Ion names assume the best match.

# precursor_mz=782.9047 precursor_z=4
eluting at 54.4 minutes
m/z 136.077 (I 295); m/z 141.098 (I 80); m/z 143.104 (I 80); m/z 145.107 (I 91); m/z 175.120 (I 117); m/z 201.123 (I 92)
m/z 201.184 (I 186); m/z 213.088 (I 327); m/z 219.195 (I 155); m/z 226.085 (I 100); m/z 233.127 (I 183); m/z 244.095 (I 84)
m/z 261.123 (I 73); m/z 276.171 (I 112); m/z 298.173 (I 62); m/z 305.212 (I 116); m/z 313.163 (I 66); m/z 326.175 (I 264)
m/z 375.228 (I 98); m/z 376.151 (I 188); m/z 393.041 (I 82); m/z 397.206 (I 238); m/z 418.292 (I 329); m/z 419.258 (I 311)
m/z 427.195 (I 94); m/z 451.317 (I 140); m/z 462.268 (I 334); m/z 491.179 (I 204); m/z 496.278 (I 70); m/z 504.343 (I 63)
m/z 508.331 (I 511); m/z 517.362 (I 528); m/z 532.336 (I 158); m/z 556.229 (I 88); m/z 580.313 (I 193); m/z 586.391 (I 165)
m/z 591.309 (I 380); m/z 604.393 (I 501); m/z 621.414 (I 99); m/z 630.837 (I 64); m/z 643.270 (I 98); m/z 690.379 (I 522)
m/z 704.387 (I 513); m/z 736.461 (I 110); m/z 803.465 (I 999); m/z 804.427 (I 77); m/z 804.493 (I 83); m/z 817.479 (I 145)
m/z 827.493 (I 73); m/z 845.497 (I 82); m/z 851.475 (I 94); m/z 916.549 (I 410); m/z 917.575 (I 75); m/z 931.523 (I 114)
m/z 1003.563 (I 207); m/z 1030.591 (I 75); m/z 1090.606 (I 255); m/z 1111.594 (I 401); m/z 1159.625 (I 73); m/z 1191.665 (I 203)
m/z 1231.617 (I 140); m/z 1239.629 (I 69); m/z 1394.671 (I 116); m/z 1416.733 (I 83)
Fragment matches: y(1) +K(itraq8) = 451.317 | y(2) +G = 508.331 | y(3) +L = 621.414 | y(4) +D = 736.461 | y(5) +D = 851.475 | y(7) +PY = 1111.594 | y(9) +GA = 1239.629 | b(1) +(itraq8)-N = 419.258 | b(2) +I = 532.336 | b(4) +GD = 704.387 | b(5) +I = 817.479 | b(6) +N = 931.523 | b(9) +QDG = 1231.617 | b(10) +Y = 1394.671 | y(3)-NH3 = 604.393 | a(2) = 504.343 | internal YPD = 376.151 | internal PDIA = 397.206 | internal PYDD = 491.179 | internal PDIAV = 496.278 | Y immonium = 136.077 | intact tag = 305.212
First choice: (itraq8)-NIGDINQDGYPDIAVGAPYDDLGK(itraq8) (high, 99%)
Mods: an iTRAQ 8-plex tag on the N-terminus and an iTRAQ 8-plex tag on K24; Formula: C124[13C]14H214N34[15N]2O46; Monoisotopic mass: 3127.5923 Da; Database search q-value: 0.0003; Taxon: Homo sapiens

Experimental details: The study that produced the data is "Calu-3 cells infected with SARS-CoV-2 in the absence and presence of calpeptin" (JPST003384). The sample was taken from Homo sapiens. Experimental condition: strain: Calu-3; material: cells. Protein cleavage by trypsin. Spectrometer: TripleTOF 5600.